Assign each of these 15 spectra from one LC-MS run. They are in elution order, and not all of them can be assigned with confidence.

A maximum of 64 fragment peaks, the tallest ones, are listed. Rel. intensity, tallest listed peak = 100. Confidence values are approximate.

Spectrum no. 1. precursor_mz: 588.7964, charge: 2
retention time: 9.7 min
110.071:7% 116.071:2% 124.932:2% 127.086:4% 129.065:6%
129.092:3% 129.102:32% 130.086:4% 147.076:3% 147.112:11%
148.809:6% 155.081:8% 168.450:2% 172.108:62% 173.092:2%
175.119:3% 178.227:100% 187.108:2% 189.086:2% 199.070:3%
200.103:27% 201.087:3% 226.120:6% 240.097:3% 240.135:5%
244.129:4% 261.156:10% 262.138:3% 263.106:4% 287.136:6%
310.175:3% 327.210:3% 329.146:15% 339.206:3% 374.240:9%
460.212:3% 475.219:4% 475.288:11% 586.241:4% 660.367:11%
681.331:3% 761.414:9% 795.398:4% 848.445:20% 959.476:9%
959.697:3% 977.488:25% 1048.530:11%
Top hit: (+57.02)-AAESTGQTLNK
Match probability: 85%
Theoretical neutral mass: 1175.5782 Da
Matched intensity: 60%
Bond coverage: 9 of 10
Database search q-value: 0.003
Taxon: Arabidopsis thaliana
Neutral mass: 1175.578 Da
Identified fragments:
ion	m/z
b1+	129.065
y1-H2O+	129.102
y1-NH3+	130.086
y1+	147.112
a2+	172.108
int AE-CO	173.092
int ST	189.086
b2+	200.103
int AE	201.087
y2-NH3+	244.129
y2+	261.156
int TGQ	287.136
b3+	329.146
y3+	374.240
y4+	475.288
y6+	660.367
y7+	761.414
y8+	848.445
y9-H2O+	959.476
y9+	977.488
y10+	1048.530

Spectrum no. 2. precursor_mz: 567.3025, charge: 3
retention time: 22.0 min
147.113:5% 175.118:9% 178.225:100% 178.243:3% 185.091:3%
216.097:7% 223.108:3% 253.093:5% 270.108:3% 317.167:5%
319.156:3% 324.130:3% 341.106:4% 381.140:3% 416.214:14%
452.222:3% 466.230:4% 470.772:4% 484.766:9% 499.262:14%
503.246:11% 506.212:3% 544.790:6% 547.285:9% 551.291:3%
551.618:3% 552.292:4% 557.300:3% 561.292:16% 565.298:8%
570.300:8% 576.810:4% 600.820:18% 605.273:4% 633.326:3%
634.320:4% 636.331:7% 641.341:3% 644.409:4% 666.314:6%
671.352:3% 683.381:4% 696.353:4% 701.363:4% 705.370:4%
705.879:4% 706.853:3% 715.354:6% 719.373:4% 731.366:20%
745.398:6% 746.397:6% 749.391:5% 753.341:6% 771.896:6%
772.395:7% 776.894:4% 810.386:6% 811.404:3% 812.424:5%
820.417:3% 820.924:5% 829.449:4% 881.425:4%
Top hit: RINDALERPSPSTSR with an M+1 precursor
Match probability: 99%
Theoretical neutral mass: 1697.8809 Da
Matched intensity: 34%
Bond coverage: 11 of 14
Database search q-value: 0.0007
Neutral mass: 1698.886 Da (M+1 peak)
Identified fragments:
ion	m/z
y1+	175.118
b8++	484.766
b4+	499.262
y5+	547.285
b5-H2O+	552.292
p-NH3+++	561.292
y10++	565.298
b5+	570.300
b10++	576.810
y11++	600.820
y6+	634.320
b6+	683.381
y13++	715.354
b13++	719.373
y7+	731.366
y14++	771.896
y14++ M+1	772.395
b7+	812.424

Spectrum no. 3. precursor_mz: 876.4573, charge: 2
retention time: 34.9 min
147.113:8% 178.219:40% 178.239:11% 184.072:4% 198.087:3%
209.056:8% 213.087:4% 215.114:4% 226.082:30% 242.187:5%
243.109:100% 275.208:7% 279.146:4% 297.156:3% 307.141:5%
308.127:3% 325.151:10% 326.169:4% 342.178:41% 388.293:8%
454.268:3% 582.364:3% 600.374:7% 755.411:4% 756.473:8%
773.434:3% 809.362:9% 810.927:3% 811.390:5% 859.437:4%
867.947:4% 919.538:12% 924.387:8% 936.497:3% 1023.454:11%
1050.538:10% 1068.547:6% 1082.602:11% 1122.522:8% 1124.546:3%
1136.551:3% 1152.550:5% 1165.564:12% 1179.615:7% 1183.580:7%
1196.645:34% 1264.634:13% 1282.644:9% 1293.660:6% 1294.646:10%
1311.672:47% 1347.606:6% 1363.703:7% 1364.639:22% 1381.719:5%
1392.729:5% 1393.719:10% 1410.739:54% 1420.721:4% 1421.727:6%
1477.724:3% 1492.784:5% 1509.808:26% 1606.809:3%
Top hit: NQVVDNYYRPDLKK
Match probability: 99%
Theoretical neutral mass: 1750.9002 Da
Matched intensity: 66%
Bond coverage: 11 of 13
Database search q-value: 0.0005
Neutral mass: 1750.900 Da
Peptide ends: one end was not made by the enzyme
Identified fragments:
ion	m/z
y1+	147.113
int PD	213.087
a2+	215.114
b2-NH3+	226.082
int LK	242.187
b2+	243.109
y2+	275.208
b3-NH3+	325.151
b3+	342.178
y3+	388.293
int PDLK	454.268
y5-H2O+	582.364
y5+	600.374
y12++	755.411
y6+	756.473
y13-NH3++	810.927
p-NH3++	867.947
y7+	919.538
y8+	1082.602
a9+	1124.546
b9+	1152.550
y9-NH3+	1179.615
y9+	1196.645
y10-H2O+	1293.660
y10-NH3+	1294.646
y10+	1311.672
b11-NH3+	1347.606
y11-H2O+	1392.729
y11-NH3+	1393.719
y11+	1410.739
y12-NH3+	1492.784
y12+	1509.808

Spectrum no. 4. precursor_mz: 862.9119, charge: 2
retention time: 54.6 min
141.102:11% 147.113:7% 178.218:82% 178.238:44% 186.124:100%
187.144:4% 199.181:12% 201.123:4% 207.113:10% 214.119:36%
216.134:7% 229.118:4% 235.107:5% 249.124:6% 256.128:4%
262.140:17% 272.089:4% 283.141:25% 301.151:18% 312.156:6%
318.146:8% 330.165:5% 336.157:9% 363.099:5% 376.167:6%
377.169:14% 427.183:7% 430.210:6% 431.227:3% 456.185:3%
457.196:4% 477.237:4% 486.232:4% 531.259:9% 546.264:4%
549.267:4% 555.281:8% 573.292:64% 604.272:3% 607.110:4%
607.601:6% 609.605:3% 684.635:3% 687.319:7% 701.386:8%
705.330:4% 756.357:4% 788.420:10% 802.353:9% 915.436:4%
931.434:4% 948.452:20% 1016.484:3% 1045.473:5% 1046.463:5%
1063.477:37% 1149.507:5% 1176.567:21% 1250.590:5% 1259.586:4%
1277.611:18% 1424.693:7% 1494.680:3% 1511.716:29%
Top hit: (+57.02)-GVSFTIDC(+57.02)SKPVDDK
Match probability: 70%
Neutral mass: 1723.809 Da
Identified fragments:
ion	m/z
y1+	147.113
a2+	186.124
int ID-CO	201.123
int SF-CO	207.113
b2+	214.119
int SK	216.134
int ID	229.118
int SF	235.107
int FT	249.124
y2+	262.140
b3-H2O+	283.141
b3+	301.151
int PVD	312.156
int SFT-H2O	318.146
int TID	330.165
int SFT	336.157
int DC(+57.02)S	363.099
int C(+57.02)SK	376.167
y3+	377.169
int PVDD	427.183
b4-H2O+	430.210
int FTID	477.237
b5-H2O+	531.259
b5+	549.267
y5-H2O+	555.281
y5+	573.292
y6+	701.386
y13++	756.357
y7+	788.420
y8-NH3+	931.434
y8+	948.452
y9-H2O+	1045.473
y9-NH3+	1046.463
y9+	1063.477
y10+	1176.567
y11-H2O+	1259.586
y11+	1277.611
y12+	1424.693
y13-NH3+	1494.680
y13+	1511.716

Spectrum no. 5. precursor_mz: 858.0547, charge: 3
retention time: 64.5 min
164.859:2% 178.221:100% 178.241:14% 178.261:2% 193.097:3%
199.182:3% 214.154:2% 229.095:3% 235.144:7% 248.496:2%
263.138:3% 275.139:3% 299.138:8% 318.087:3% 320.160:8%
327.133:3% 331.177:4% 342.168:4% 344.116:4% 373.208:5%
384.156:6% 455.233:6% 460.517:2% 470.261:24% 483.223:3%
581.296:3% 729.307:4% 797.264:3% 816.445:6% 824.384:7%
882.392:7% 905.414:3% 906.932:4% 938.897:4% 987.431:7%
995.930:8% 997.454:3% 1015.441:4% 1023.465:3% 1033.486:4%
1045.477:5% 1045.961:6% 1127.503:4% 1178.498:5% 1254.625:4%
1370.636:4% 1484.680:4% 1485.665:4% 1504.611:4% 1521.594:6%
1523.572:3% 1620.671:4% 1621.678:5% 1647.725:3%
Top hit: VGYYVNNDYDDEQLREEPPT(+27.99)K
Match probability: 85%
Theoretical neutral mass: 2571.1401 Da
Matched intensity: 26%
Bond coverage: 10 of 20
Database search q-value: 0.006
Neutral mass: 2571.142 Da
Identified fragments:
ion	m/z
b3+	320.160
y3+	373.208
int GYY	384.156
y4+	470.261
b4+	483.223
y5-H2O+	581.296
y13++	824.384
y15++	938.897
b16++	987.431
y16++	995.930
y17++	1045.477
y10+	1254.625
y12+	1484.680
y13+	1647.725

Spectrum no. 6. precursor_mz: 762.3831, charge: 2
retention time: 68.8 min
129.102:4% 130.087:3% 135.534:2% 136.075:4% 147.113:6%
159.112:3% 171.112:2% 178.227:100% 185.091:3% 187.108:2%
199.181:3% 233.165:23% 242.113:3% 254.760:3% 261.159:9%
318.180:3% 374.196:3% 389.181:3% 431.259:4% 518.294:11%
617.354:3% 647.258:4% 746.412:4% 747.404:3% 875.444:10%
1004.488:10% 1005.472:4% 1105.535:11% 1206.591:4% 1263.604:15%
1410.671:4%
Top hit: IFGTTEEEVSNAVK
Match probability: 99%
Theoretical neutral mass: 1522.7515 Da
Matched intensity: 48%
Bond coverage: 10 of 13
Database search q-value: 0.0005
Neutral mass: 1522.752 Da
Peptide ends: one end was not made by the enzyme
Identified fragments:
ion	m/z
y1-H2O+	129.102
y1-NH3+	130.087
y1+	147.113
int VS-CO	159.112
int AV	171.112
int VS	187.108
a2+	233.165
b2+	261.159
b3+	318.180
y4+	431.259
y5+	518.294
y6+	617.354
y8+	875.444
y9+	1004.488
y10+	1105.535
y11+	1206.591
y12+	1263.604
y13+	1410.671

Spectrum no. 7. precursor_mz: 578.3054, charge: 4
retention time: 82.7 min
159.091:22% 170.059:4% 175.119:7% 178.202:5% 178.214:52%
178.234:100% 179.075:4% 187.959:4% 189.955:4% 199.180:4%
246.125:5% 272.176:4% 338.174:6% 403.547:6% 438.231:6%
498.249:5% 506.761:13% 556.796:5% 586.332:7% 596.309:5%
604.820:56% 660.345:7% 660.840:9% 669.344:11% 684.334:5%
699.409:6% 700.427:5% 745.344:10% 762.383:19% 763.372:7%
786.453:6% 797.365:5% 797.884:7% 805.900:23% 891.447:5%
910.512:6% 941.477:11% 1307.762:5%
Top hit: KWITGISWEPVHLSSPC(+57.02)RR with an M+1 precursor
Match probability: 99%
Theoretical neutral mass: 2308.1899 Da
Matched intensity: 51%
Bond coverage: 12 of 18
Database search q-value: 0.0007
Neutral mass: 2309.192 Da (M+1 peak)
Identified fragments:
ion	m/z
imm W	159.091
y1+	175.119
y3++	246.125
y5++	338.174
y10+++	403.547
y7++	438.231
y8-NH3++	498.249
y8++	506.761
b5+	586.332
y10-NH3++	596.309
y10++	604.820
b17+++	660.345
y11-NH3++	660.840
y11++	669.344
b6+	699.409
y6-NH3+	745.344
y12++	762.383
b7+	786.453
y13++	805.900
y16++	941.477

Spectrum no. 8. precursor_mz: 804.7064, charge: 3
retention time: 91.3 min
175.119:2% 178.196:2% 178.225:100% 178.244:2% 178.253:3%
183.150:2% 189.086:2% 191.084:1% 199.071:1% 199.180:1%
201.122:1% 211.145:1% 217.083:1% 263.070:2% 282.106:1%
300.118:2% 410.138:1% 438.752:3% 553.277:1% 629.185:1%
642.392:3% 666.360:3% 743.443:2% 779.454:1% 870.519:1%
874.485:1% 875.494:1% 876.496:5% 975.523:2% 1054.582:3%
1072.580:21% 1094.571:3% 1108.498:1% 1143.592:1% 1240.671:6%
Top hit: DTTGSNWFDM(+15.99)PAPTMTPELKR with an M+1 precursor
Match probability: 70%
Runners-up: DTTGSNW(+15.99)FDMPAPTMTPELKR with an M+1 precursor, probability 15%
Positional isomers that this scan does not fully resolve.
Neutral mass: 2411.097 Da (M+1 peak)
Identified fragments (top candidate):
ion	m/z
y1+	175.119
a2+	189.086
b2-H2O+	199.071
b2+	217.083
b3-H2O+	300.118
int FDM(+15.99)	410.138
y5+	642.392
y6+	743.443
y7+	874.485
y7+ M+1	875.494
y8+	975.523
y9-H2O+	1054.582
y9+	1072.580
y11+	1240.671

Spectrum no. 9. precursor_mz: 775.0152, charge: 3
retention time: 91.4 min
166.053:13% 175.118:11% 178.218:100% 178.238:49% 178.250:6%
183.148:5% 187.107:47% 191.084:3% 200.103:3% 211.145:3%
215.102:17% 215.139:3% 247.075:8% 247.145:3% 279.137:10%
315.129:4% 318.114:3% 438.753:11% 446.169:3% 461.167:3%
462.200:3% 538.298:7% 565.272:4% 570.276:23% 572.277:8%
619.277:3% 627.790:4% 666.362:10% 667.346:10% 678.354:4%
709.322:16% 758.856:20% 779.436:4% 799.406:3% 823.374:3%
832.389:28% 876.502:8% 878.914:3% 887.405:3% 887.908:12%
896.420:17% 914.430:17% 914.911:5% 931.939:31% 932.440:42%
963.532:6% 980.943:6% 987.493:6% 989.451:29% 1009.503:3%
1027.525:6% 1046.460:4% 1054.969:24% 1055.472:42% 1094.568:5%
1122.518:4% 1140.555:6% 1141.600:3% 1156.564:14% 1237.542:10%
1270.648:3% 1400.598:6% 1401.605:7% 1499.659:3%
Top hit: DVMDAQFVYDNSRDESYLR
Match probability: 99%
Theoretical neutral mass: 2322.0223 Da
Matched intensity: 58%
Bond coverage: 12 of 18
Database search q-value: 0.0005
Neutral mass: 2322.024 Da
Peptide ends: one end was not made by the enzyme
Identified fragments:
ion	m/z
y1+	175.118
a2+	187.107
int AQ	200.103
b2+	215.102
int MD	247.075
int FV	247.145
int DAQ	315.129
int MDA	318.114
int MDAQ	446.169
b4+	461.167
int DAQF	462.200
y4+	538.298
y9++	570.276
y10-NH3++	619.277
y10++	627.790
y5+	667.346
y11++	709.322
y12++	758.856
y13++	832.389
y14-NH3++	887.908
y14++	896.420
y15++	931.939
y15++ M+1	932.440
y16-NH3++	980.943
y16++	989.451
y17-NH3++	1046.460
y17++	1054.969
y17++ M+1	1055.472
y9-NH3+	1122.518
y10-NH3+	1237.542
y11-NH3+	1400.598
y11-NH3+ M+1	1401.605

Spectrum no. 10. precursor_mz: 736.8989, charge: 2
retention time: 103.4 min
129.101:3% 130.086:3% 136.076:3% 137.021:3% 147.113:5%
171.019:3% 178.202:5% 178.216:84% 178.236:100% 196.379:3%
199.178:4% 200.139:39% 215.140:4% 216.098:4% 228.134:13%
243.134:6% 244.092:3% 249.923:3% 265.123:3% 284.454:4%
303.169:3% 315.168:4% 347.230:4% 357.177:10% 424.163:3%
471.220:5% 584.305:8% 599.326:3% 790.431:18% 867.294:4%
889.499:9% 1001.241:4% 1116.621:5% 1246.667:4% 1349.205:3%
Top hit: (+57.02)-GLENLVSQIDTVK
Match probability: 75%
Neutral mass: 1471.783 Da
Identified fragments:
ion	m/z
y1-H2O+	129.101
y1-NH3+	130.086
y1+	147.113
a2+	200.139
b2+	228.134
int VSQ	315.168
y3+	347.230
b3+	357.177
b4+	471.220
b5+	584.305
y7+	790.431
y8+	889.499
y10+	1116.621

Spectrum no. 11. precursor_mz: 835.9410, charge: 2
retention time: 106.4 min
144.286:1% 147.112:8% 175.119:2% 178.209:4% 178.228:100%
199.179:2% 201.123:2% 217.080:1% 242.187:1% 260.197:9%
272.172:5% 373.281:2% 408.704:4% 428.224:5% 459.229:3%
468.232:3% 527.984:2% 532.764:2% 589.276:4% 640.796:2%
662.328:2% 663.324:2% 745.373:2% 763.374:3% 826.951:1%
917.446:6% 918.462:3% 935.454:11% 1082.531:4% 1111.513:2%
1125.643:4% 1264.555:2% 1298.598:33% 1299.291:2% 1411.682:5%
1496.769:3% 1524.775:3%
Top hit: (+57.02)-RVDFSTATFTDILK
Match probability: 55%
Runners-up: RVD(+57.02)FSTATFTDILK, probability 10%
Positional isomers that this scan does not fully resolve.
Neutral mass: 1669.867 Da
Identified fragments (top candidate):
ion	m/z
y1+	147.112
int TD	217.080
y2-H2O+	242.187
y2+	260.197
y3+	373.281
b7-H2O++	408.704
b3+	428.224
b8-H2O++	459.229
b8++	468.232
b9-H2O++	532.764
b11-H2O++	640.796
b5+	662.328
b6-H2O+	745.373
b6+	763.374
b8-H2O+	917.446
b8+	935.454
b9+	1082.531
b11+	1298.598
b12+	1411.682
a13+	1496.769
b13+	1524.775

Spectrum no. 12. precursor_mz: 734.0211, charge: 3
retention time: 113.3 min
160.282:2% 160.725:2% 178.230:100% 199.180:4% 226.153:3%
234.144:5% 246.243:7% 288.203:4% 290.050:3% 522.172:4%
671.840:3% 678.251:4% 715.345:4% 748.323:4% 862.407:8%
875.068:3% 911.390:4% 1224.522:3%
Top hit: KPEC(+57.02)SLFLAELYHDFDSK with an M+1 precursor
Match probability: 90%
Theoretical neutral mass: 2198.0354 Da
Matched intensity: 17%
Bond coverage: 6 of 17
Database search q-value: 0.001
Neutral mass: 2199.041 Da (M+1 peak)
Identified fragments:
ion	m/z
b2+	226.153
y2+	234.144
b6+	715.345
y6+	748.323
b7+	862.407
y7+	911.390

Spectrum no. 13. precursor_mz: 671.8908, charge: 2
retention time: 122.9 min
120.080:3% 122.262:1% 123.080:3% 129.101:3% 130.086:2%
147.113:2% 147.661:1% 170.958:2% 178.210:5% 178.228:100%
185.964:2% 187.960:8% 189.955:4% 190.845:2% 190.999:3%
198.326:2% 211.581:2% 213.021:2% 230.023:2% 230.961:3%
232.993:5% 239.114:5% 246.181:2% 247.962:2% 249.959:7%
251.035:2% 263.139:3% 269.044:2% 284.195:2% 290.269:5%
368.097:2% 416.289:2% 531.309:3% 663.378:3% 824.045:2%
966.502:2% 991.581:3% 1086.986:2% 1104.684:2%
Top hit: HTIFSLIDGLVK
Match probability: 90%
Theoretical neutral mass: 1341.7656 Da
Matched intensity: 15%
Bond coverage: 6 of 11
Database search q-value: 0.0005
Neutral mass: 1341.767 Da
Peptide ends: one end was not made by the enzyme
Identified fragments:
ion	m/z
imm F	120.080
y1-H2O+	129.101
y1-NH3+	130.086
y1+	147.113
b2+	239.114
y2+	246.181
y4+	416.289
y5+	531.309
p-NH3++	663.378
b9-H2O+	966.502
y9+	991.581

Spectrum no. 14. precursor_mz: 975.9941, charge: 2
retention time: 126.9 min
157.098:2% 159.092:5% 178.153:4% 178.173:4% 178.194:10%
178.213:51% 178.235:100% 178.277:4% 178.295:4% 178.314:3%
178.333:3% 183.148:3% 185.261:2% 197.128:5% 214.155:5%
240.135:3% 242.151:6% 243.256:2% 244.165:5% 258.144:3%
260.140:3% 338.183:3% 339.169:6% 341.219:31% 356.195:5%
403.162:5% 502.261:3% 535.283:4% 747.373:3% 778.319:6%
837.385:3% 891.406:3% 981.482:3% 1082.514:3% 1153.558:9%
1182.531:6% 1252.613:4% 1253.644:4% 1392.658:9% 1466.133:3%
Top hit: QLNLTEVATSFGFSDPPK
Match probability: 99%
Theoretical neutral mass: 1949.9735 Da
Matched intensity: 24%
Bond coverage: 9 of 17
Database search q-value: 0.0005
Neutral mass: 1949.974 Da
Peptide ends: one end was not made by the enzyme
Identified fragments:
ion	m/z
a2+	214.155
b2+	242.151
y2+	244.165
b3-H2O+	338.183
b3-NH3+	339.169
y3+	341.219
b3+	356.195
y7+	747.373
y9+	981.482
y10+	1082.514
y11+	1153.558
y12+	1252.613

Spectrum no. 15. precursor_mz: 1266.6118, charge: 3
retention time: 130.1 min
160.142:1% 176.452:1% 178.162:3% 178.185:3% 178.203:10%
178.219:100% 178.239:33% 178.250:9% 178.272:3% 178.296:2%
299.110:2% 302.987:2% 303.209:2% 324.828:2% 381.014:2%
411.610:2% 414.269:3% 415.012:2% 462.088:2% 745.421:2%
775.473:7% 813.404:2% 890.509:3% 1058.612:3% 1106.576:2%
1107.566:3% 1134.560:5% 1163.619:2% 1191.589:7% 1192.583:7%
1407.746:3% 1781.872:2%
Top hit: LREVC(+57.02)ESFLGPPTGMAEAASSDTNLSWDPYVLGVK with an M+1 precursor
Match probability: 55%
Neutral mass: 3796.814 Da (M+1 peak)
Identified fragments:
ion	m/z
y3+	303.209
y7+	775.473
y8+	890.509
a9+	1106.576
b9+	1134.560
y10+	1163.619
b10+	1191.589
b10+ M+1	1192.583

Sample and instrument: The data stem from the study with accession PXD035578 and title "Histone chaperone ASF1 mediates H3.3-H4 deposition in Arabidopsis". The sample comes from Arabidopsis thaliana. Sample details: strain: Col-0; method: IP-MS, 140 min gradient, Orbitrap. Protease for the digest: trypsin. The fragmentation method was HCD.